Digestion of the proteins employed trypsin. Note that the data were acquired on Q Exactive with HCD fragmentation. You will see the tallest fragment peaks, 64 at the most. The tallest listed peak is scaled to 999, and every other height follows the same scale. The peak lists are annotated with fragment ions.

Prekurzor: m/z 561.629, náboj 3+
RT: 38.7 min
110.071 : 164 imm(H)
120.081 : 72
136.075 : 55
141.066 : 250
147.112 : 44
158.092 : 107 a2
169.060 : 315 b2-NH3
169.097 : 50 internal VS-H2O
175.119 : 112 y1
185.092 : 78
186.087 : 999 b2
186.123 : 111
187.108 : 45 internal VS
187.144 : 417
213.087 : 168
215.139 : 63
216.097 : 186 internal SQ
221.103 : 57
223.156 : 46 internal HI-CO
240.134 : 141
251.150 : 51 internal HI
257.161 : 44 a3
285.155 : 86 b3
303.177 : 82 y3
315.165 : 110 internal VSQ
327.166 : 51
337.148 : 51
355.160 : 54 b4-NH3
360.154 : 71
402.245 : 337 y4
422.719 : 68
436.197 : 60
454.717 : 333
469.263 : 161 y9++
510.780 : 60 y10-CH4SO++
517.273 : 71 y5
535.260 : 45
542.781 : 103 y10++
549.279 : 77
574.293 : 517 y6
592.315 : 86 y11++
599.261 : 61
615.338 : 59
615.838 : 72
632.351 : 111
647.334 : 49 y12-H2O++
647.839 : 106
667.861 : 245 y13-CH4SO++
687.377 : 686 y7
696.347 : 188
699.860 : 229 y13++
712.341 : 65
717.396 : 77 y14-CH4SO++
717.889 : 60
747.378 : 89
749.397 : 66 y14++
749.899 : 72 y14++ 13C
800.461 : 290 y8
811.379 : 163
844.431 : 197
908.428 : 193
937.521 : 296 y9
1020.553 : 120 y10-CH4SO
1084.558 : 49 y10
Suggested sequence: ANVSQVM[+15.9949]HIIGDVAGR, high
Elemental formula: C70H119N23O23S
Calculated mass: 1681.8570 Da
Explained intensity: 63%
Cleavages seen: 12 of 15
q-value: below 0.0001
Precursor neutral mass: 1681.865 Da